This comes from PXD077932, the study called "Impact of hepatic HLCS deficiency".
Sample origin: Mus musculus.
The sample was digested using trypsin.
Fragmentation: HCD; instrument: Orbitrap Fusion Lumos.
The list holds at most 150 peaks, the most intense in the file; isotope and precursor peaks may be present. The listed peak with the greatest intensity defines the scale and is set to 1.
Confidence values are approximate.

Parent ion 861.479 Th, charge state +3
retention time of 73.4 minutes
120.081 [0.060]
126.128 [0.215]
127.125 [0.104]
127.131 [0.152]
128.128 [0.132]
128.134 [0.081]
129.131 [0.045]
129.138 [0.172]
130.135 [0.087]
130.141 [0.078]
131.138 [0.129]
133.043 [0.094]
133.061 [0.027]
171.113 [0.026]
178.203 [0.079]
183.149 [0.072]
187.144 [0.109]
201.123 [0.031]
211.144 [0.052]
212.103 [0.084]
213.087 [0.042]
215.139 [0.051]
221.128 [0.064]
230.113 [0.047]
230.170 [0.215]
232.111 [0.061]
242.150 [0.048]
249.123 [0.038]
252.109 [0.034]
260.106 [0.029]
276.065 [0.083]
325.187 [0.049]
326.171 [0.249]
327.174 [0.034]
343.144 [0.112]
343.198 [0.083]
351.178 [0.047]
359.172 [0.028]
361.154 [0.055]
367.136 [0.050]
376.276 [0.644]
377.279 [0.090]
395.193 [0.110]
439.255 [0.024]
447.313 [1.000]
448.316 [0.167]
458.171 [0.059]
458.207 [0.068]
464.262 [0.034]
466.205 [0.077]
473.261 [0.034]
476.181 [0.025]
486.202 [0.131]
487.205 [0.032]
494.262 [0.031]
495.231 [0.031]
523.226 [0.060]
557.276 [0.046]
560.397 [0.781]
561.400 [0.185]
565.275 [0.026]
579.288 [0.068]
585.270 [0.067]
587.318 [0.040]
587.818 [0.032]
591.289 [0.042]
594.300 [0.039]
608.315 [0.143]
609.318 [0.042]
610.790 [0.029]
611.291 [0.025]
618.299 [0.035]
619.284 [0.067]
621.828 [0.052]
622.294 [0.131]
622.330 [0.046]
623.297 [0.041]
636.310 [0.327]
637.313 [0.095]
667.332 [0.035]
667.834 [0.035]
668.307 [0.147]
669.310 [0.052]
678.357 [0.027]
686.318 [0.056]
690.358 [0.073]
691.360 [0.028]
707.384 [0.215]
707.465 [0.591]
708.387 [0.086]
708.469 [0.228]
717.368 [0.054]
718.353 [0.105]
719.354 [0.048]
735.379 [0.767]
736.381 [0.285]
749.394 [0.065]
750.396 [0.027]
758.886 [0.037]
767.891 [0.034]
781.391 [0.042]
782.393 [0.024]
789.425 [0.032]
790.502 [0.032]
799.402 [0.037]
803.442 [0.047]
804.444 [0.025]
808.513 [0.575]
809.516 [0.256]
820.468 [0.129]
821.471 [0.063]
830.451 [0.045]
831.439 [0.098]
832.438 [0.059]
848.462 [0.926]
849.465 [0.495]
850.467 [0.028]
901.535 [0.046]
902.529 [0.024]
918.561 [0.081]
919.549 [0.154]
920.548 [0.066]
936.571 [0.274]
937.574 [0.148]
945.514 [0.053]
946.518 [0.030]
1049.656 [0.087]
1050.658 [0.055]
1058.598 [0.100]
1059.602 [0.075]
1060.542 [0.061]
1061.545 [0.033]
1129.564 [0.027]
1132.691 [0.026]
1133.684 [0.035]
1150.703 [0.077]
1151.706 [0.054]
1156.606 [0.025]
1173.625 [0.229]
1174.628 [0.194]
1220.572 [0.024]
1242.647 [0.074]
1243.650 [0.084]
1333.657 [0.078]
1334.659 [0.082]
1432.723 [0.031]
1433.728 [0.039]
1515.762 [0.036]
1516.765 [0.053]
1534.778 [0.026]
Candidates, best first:
1. IGVDNHVLPLDC[Carbamidomethyl]VTLQTFLAK[TMT6plex], probability 99%
Modified residues: carbamidomethylation on C12 and a TMT 6/10/11-plex tag on K21
Molecular formula: C114[13C]4H193N28[15N]O33S
Monoisotopic mass: 2581.4141 Da
Bonds covered: 16 of 20
Source protein: Glycogen debranching enzyme (Agl, F8VPN4)
Protein positions: 115-135
Species: Mus musculus
Observed mass: 2581.415 Da
Stretches of unproven order: I1-G2, V3-H6
Fragment matches: Imm-F at 120.081, reporter at 126.128, reporter at 127.125, reporter at 127.131, reporter at 128.128, reporter at 128.134, reporter at 129.131, reporter at 129.138, reporter at 130.135, reporter at 130.141, reporter at 131.138, Imm-C(cam) at 133.043, b2 at 171.113, internal LP-CO at 183.149, internal TL-CO at 187.144, internal VT at 201.123, internal LP at 211.144, internal QT-H2O at 212.103, internal TL at 215.139, internal TF-CO at 221.128, internal QT at 230.113, intact tag at 230.170, internal C[Carbamidomethyl]V-CO at 232.111, internal LQ at 242.150, internal TF at 249.123, internal NH at 252.109, internal C[Carbamidomethyl]V at 260.106, internal DC[Carbamidomethyl] at 276.065, internal TLQ-H2O at 325.187, internal PLD at 326.171, internal PLD iso1 at 327.174, internal C[Carbamidomethyl]VT-H2O at 343.144, internal TLQ at 343.198, internal NHV at 351.178, internal C[Carbamidomethyl]VT at 361.154, internal DNH at 367.136, y1 at 376.276, y1 iso1 at 377.279, internal LPLD at 439.255, y2 at 447.313, y2 iso1 at 448.316, internal NHVL at 464.262, internal VDNH at 466.205, b9++ at 473.261, internal DC[Carbamidomethyl]VT at 476.181, internal PLDC[Carbamidomethyl] at 486.202, internal PLDC[Carbamidomethyl] iso1 at 487.205, y3 at 560.397, y3 iso1 at 561.400, internal PLDC[Carbamidomethyl]V at 585.270, b11++ at 587.318, b11++ iso1 at 587.818, a6 at 608.315, a6 iso1 at 609.318, b6-H2O at 618.299, b6-NH3 at 619.284, b6 at 636.310, b6 iso1 at 637.313, b12++ at 667.332, b12++ iso1 at 667.834, internal PLDC[Carbamidomethyl]VT at 686.318, a7 at 707.384, y4 at 707.465, a7 iso1 at 708.387, y4 iso1 at 708.469, b7-H2O at 717.368, b7-NH3 at 718.353, b7-NH3 iso1 at 719.354, b7 at 735.379, b7 iso1 at 736.381, y5-H2O at 790.502, y5 at 808.513, y5 iso1 at 809.516, a8 at 820.468, a8 iso1 at 821.471, b8-H2O at 830.451, b8-NH3 at 831.439, b8-NH3 iso1 at 832.438, b8 at 848.462, b8 iso1 at 849.465, b8 iso2 at 850.467, y6-H2O at 918.561, y6-NH3 at 919.549, y6-NH3 iso1 at 920.548, y6 at 936.571, y6 iso1 at 937.574, b9 at 945.514, b9 iso1 at 946.518, y7 at 1049.656, y7 iso1 at 1050.658, b10 at 1058.598, b10 iso1 at 1059.602, y8-H2O at 1132.691, y8-NH3 at 1133.684, y8 at 1150.703, y8 iso1 at 1151.706, b11-NH3 at 1156.606, b11 at 1173.625, b11 iso1 at 1174.628, b12 at 1333.657, b12 iso1 at 1334.659, b13 at 1432.723, b13 iso1 at 1433.728, b14-H2O at 1515.762, b14-H2O iso1 at 1516.765